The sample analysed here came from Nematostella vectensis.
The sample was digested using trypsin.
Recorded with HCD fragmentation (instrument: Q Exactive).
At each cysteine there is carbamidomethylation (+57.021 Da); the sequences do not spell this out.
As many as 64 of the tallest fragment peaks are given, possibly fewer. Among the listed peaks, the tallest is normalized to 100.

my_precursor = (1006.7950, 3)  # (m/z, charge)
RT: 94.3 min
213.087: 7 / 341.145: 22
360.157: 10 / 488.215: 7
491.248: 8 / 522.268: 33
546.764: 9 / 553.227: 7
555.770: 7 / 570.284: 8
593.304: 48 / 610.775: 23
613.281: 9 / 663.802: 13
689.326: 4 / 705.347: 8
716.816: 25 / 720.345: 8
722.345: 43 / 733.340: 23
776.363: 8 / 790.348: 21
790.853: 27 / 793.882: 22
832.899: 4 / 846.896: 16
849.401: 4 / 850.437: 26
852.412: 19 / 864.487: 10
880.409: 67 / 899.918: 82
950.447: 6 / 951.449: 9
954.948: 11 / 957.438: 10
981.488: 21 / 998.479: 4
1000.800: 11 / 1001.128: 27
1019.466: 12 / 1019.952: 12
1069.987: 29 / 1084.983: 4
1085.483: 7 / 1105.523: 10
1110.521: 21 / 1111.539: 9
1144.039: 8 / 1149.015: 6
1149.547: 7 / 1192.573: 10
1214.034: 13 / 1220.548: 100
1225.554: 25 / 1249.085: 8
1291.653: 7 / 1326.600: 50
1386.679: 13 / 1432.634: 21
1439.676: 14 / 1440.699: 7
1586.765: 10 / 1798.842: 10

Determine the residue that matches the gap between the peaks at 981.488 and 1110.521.
The spacing of 129.033 matches glutamate (E), whose residue mass is 129.043.

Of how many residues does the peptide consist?
Residues: 24.

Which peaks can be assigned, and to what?
522.268 (y4), 593.304 (y5), 722.345 (y6), 850.437 (y7), 981.488 (y8), 491.248 (y8++), 1110.521 (y9), 555.770 (y9++), 1225.554 (y10), 613.281 (y10++), 1326.600 (y11), 663.802 (y11++), 1439.676 (y12), 720.345 (y12++), 1586.765 (y13), 793.882 (y13++), 1798.842 (y15), 899.918 (y15++), 957.438 (y16++), 1069.987 (y18++), 570.284 (b4), 733.340 (b5), 880.409 (b6), 1105.523 (b8), 1220.548 (b9), 610.775 (b9++), 1432.634 (b11), 716.816 (b11++), 790.348 (b12++), 846.896 (b13++), 954.948 (b15++), 1019.466 (b16++), 1084.983 (b17++), 1149.015 (b18++), 1249.085 (b20++), 546.764 (y9-H2O++), 705.347 (a5), 852.412 (a6), 1000.800 (precursor-H2O+++), 1001.128 (precursor-NH3+++), 213.087 (DP internal), 341.145 (PQD internal), 360.157 (PDF internal), 488.215 (FPQD internal), 553.227 (PQDPD internal), 790.853 (b12++ isotope), 1085.483 (b17++ isotope)

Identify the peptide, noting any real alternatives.
FREHYFPQDPDFITDEMKEAPSYR (confidence 99%)

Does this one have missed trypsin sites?
Uncut after R2 and K18; total 2.